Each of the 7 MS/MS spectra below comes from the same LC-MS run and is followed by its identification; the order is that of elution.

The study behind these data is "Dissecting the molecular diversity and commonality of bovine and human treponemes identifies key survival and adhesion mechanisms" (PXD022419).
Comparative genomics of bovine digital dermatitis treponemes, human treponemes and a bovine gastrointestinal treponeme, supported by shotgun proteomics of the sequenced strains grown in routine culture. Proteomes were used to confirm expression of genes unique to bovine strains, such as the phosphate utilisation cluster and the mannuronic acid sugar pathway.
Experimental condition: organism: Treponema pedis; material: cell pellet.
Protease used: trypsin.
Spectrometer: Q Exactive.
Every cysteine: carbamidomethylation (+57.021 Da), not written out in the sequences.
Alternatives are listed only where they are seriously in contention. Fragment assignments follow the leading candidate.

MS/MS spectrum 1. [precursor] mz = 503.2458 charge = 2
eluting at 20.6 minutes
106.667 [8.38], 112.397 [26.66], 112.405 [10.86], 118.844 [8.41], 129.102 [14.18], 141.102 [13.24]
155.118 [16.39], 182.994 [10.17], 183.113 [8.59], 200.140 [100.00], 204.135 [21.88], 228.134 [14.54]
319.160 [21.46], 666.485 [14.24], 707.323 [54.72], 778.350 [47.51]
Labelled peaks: 200.140 -> a2 | 707.323 -> y7 | 778.350 -> y8 | 204.135 -> y2 | 319.160 -> y3 | 228.134 -> b2 | 129.102 -> y1-H2O
Putative peptide: NLASATEDGK (90%)
Chemical formula: C40H68N12O18 | Intensity explained: 70% | Cleavages seen: 4 of 9

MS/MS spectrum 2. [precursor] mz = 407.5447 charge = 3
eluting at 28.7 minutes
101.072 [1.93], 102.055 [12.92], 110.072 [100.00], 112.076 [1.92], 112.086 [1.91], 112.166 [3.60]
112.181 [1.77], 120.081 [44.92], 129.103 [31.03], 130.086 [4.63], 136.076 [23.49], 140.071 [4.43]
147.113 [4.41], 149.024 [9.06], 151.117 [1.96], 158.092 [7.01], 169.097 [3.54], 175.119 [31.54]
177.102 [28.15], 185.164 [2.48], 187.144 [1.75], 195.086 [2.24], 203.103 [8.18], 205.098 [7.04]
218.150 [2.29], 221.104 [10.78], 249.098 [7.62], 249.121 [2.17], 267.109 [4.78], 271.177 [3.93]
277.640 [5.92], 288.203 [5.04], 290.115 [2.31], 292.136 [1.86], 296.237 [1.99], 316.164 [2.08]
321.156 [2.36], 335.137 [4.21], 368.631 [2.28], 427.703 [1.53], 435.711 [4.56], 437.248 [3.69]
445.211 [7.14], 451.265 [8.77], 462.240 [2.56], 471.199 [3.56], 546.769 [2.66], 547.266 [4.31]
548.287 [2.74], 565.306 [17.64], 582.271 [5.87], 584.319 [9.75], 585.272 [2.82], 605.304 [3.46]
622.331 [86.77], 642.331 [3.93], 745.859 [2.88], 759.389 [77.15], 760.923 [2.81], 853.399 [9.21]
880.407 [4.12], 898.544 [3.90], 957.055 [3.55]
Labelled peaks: 110.072 -> immonium H | 622.331 -> y5 | 759.389 -> y6 | 120.081 -> immonium F | 175.119 -> y1 | 177.102 -> int GF-CO | 136.076 -> immonium Y | 565.306 -> y4 | 102.055 -> immonium E | 451.265 -> y3 | 249.098 -> int EH-H2O | 445.211 -> b4-NH3 | 205.098 -> int GF | 158.092 -> y1-NH3 | 582.271 -> b5-NH3 | 288.203 -> y2 | 267.109 -> int EH | 435.711 -> y7-H2O 2+ | 335.137 -> int GNY | 271.177 -> y2-NH3 | 471.199 -> int GFEH | 169.097 -> b2-NH3 | 605.304 -> y5-NH3 | 548.287 -> y4-NH3 | 546.769 -> y9 2+ | 195.086 -> int HG | 316.164 -> b3-NH3 | 112.086 -> immonium R-NH3
Putative peptide: KGFEHGNYIR (99%)
Chemical formula: C55H81N17O15 | Intensity explained: 76% | Cleavages seen: 7 of 9

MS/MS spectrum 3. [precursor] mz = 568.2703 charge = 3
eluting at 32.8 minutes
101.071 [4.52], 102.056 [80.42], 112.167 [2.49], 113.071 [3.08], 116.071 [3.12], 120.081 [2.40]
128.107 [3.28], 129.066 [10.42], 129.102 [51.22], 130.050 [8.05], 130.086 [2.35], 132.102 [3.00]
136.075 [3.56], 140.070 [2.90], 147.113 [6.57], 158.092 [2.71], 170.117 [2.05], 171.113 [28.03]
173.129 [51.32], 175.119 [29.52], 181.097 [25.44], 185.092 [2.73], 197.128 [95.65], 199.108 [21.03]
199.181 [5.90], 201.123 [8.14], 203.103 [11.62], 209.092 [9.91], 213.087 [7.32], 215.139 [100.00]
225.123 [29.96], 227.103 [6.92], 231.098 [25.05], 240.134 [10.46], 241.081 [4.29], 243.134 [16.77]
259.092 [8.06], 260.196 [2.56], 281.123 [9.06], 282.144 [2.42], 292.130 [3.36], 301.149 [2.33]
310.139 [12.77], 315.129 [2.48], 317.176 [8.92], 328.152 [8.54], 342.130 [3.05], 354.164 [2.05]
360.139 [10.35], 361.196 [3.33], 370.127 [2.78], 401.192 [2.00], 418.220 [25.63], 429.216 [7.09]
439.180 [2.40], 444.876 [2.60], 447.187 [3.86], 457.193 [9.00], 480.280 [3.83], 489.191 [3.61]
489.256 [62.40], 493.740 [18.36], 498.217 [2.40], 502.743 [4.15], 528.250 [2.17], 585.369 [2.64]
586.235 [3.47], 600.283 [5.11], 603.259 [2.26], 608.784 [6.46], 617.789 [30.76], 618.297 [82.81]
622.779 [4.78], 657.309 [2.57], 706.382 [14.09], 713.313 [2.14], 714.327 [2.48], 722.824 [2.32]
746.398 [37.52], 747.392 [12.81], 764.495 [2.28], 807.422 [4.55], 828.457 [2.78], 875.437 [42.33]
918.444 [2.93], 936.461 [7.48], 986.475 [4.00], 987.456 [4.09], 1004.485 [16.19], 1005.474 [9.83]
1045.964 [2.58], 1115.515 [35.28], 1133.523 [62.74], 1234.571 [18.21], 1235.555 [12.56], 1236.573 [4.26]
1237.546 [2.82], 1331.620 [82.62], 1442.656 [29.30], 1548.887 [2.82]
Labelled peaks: 215.139 -> a2 | 618.297 -> y5 | 1331.620 -> y11 | 102.056 -> a1 | 1133.523 -> y9 | 489.256 -> y4 | 875.437 -> y7 | 746.398 -> y6 | 1115.515 -> y9-H2O | 617.789 -> y10 2+ | 225.123 -> b2-H2O | 175.119 -> y1 | 1442.656 -> y12-H2O | 171.113 -> int PT-CO | 418.220 -> y3 | 181.097 -> int PT-H2O | 231.098 -> int TE | 199.108 -> int PT | 493.740 -> y8-H2O 2+ | 1234.571 -> y10 | 243.134 -> b2 | 1004.485 -> y8 | 310.139 -> int EPT-H2O | 203.103 -> int TE-CO | 129.066 -> int AG | 360.139 -> int TEE | 209.092 -> int EP-H2O | 457.193 -> int EPTE | 328.152 -> int EPT | 259.092 -> int EE | 213.087 -> int TE-H2O | 429.216 -> y7-H2O 2+ | 227.103 -> int EP | 608.784 -> y10-H2O 2+ | 101.071 -> int AG-CO | 241.081 -> int EE-H2O | 502.743 -> y8 2+ | 987.456 -> y8-NH3 | 986.475 -> y8-H2O | 586.235 -> int PTEEE | 361.196 -> y2 | 342.130 -> int TEE-H2O | 158.092 -> y1-NH3 | 657.309 -> y11-H2O 2+ | 354.164 -> b3-H2O | 401.192 -> y3-NH3
Putative peptide: ELEPTEEEKEAGWR (99%)
Chemical formula: C73H111N19O28 | Intensity explained: 71% | Cleavages seen: 12 of 13
Apparently also in the isolation window: TVETPEGYIK (2+, m/z 568.80): 147.113 -> y1 | 201.123 -> b2 | 260.196 -> y2 | 480.280 -> y4 | 714.327 -> b7 | 807.422 -> y7 | 936.461 -> y8

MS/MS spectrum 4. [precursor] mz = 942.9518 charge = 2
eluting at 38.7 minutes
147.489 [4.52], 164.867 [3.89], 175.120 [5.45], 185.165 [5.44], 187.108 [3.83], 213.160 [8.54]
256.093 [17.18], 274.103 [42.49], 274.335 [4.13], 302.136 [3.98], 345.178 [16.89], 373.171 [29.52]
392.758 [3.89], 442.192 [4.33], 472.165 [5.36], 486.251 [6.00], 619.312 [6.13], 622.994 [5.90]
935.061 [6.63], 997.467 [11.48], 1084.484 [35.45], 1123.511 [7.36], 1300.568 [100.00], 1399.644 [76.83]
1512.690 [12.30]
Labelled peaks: 1300.568 -> y13 | 1399.644 -> y14 | 274.103 -> b3 | 1084.484 -> y11 | 373.171 -> b4 | 256.093 -> b3-H2O | 345.178 -> a4 | 997.467 -> y10 | 213.160 -> int VI | 619.312 -> y6 | 486.251 -> b5 | 175.120 -> y1 | 185.165 -> int VI-CO | 302.136 -> int SDV | 187.108 -> int VS
Putative peptide: ASDVIVSESSGFSSNAATR (90%)
Chemical formula: C77H125N23O32 | Intensity explained: 86% | Cleavages seen: 8 of 18

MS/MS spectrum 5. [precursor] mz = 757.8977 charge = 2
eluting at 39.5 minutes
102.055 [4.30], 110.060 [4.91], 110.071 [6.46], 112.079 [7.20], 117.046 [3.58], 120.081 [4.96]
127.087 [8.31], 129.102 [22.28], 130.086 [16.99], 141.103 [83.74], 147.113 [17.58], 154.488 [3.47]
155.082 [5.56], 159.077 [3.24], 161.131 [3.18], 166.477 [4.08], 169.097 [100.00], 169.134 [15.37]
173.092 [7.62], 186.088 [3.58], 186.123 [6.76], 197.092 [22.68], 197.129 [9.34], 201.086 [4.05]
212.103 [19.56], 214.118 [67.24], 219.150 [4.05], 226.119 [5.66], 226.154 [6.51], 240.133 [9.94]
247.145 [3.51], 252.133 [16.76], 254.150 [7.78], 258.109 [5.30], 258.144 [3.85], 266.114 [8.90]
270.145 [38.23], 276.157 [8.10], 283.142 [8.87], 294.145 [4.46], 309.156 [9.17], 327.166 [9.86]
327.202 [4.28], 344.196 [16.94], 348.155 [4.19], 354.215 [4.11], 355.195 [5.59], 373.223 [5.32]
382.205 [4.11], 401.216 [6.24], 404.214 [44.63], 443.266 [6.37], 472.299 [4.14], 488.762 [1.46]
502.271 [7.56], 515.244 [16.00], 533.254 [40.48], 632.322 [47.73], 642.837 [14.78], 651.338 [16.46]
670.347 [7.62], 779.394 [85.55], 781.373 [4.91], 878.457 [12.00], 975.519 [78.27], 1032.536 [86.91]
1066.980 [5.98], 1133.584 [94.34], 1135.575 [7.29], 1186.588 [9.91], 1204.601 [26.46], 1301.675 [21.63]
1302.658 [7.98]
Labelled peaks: 169.097 -> int PA | 1133.584 -> y11 | 1032.536 -> y10 | 779.394 -> y7 | 141.103 -> int PA-CO | 975.519 -> y9 | 214.118 -> b2 | 632.322 -> y6 | 404.214 -> y4 | 533.254 -> y5 | 270.145 -> int PAT | 1204.601 -> y12 | 197.092 -> b2-NH3 | 129.102 -> y1-H2O | 1301.675 -> y13 | 212.103 -> int NP | 147.113 -> y1 | 130.086 -> y1-NH3 | 344.196 -> int PVF | 252.133 -> int PAT-H2O | 651.338 -> y13 2+ | 515.244 -> y5-H2O | 169.134 -> int PV-CO | 642.837 -> y13-NH3 2+ | 878.457 -> y8 | 1186.588 -> y12-H2O | 327.166 -> int PATG | 197.129 -> int PV | 283.142 -> int NPA | 127.087 -> int GP-CO | 276.157 -> y2 | 254.150 -> int GPV | 173.092 -> int AT | 186.123 -> a2 | 443.266 -> int PVFV | 401.216 -> int GPVF | 355.195 -> int TGPV | 155.082 -> int GP | 258.109 -> int EGA | 120.081 -> immonium F | 294.145 -> b3-NH3 | 102.055 -> immonium E | 382.205 -> b4 | 354.215 -> a4 | 201.086 -> int AE | 219.150 -> int VF-CO | 258.144 -> y2-H2O | 247.145 -> int VF | 159.077 -> int TG
Putative peptide: VNPATGPVFVEGAEK (99%)
Chemical formula: C68H107N17O22 | Intensity explained: 89% | Cleavages seen: 12 of 14

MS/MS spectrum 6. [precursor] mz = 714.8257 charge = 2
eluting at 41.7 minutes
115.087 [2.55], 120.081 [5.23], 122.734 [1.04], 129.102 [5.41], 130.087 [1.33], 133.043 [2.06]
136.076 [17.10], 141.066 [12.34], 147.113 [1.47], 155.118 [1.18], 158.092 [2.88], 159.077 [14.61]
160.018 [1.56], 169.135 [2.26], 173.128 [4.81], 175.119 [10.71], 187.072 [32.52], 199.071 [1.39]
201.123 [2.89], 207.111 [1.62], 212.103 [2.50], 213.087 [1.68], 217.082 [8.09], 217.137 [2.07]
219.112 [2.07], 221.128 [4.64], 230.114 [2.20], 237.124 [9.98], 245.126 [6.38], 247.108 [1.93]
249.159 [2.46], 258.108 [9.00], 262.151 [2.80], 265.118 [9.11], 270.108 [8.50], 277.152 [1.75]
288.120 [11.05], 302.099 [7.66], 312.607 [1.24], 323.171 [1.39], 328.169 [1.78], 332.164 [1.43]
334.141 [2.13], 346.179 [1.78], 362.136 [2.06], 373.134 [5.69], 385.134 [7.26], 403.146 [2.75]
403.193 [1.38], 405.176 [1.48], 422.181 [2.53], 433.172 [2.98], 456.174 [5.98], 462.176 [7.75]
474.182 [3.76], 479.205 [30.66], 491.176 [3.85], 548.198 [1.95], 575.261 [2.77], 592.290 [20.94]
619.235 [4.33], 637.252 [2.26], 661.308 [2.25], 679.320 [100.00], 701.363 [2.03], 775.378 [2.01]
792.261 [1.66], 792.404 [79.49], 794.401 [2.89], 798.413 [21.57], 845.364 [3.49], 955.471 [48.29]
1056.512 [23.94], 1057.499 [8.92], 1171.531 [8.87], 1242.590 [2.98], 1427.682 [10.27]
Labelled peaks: 679.320 -> y6 | 792.404 -> y7 | 955.471 -> y8 | 187.072 -> b2 | 479.205 -> y4 | 1056.512 -> y9 | 592.290 -> y5 | 136.076 -> immonium Y | 159.077 -> a2 | 288.120 -> int ADT | 175.119 -> y1 | 237.124 -> int TY-CO | 265.118 -> int TY | 258.108 -> b3 | 1171.531 -> y10 | 270.108 -> int ADT-H2O | 217.082 -> int DT | 462.176 -> y4-NH3 | 302.099 -> int DAD | 245.126 -> y2-NH3 | 456.174 -> b5-H2O | 373.134 -> b4 | 173.128 -> int IS-CO | 619.235 -> b6-H2O | 474.182 -> b5 | 1242.590 -> y11 | 201.123 -> int IS | 158.092 -> y1-NH3 | 262.151 -> y2 | 575.261 -> y5-NH3 | 403.146 -> int DADT | 422.181 -> y3 | 637.252 -> b6 | 661.308 -> y6-H2O | 230.114 -> a3 | 133.043 -> immonium C(cam) | 775.378 -> y7-NH3 | 247.108 -> int TY-H2O | 199.071 -> int DT-H2O
Putative peptide: ADADTYISLGCSR (99%)
Chemical formula: C58H93N17O23S | Intensity explained: 80% | Cleavages seen: 11 of 12

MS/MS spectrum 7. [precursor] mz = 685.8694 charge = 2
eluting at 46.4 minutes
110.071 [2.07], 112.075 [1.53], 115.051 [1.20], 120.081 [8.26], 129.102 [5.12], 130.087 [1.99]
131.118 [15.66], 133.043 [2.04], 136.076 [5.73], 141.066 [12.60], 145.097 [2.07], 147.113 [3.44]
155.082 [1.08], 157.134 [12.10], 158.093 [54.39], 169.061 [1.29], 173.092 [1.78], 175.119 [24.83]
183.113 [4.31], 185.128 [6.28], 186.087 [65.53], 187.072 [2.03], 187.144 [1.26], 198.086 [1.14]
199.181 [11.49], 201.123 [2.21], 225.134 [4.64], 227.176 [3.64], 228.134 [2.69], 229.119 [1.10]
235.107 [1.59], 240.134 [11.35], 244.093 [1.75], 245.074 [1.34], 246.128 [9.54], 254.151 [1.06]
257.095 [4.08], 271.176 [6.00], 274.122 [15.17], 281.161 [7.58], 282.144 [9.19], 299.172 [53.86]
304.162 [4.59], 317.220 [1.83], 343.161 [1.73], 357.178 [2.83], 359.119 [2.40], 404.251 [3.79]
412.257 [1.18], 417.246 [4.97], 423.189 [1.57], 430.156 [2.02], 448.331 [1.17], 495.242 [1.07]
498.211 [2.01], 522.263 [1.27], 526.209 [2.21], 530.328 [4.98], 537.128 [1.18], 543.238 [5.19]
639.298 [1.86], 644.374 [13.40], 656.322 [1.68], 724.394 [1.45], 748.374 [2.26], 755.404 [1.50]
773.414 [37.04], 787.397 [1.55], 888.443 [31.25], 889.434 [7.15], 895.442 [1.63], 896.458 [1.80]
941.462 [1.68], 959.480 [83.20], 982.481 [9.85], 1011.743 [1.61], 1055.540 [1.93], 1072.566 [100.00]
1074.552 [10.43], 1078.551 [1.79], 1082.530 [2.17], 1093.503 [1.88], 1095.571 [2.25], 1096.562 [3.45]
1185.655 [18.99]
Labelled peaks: 1072.566 -> y9 | 959.480 -> y8 | 186.087 -> b2 | 158.093 -> a2 | 299.172 -> b3 | 773.414 -> y6 | 888.443 -> y7 | 175.119 -> y1 | 1185.655 -> y10 | 644.374 -> y5 | 157.134 -> int AI-CO | 199.181 -> int IL-CO | 282.144 -> b3-NH3 | 281.161 -> b3-H2O | 185.128 -> int AI | 271.176 -> a3 | 530.328 -> y4 | 417.246 -> y3 | 304.162 -> y2 | 227.176 -> int IL | 357.178 -> int ENL | 228.134 -> int NL | 359.119 -> int DEN | 187.072 -> int AD | 430.156 -> int ADEN | 1055.540 -> y9-NH3 | 244.093 -> int EN | 941.462 -> y8-H2O | 755.404 -> y6-H2O | 169.061 -> b2-NH3 | 412.257 -> b4
Putative peptide: NAILADENLIER (99%)
Chemical formula: C58H99N17O21 | Intensity explained: 74% | Cleavages seen: 10 of 11
Apparently also in the isolation window: LCISFENTSGLK (2+, m/z 684.85): 147.113 -> y1 | 274.122 -> b2 | 317.220 -> y3 | 404.251 -> y4 | 982.481 -> y9 | 1095.571 -> y10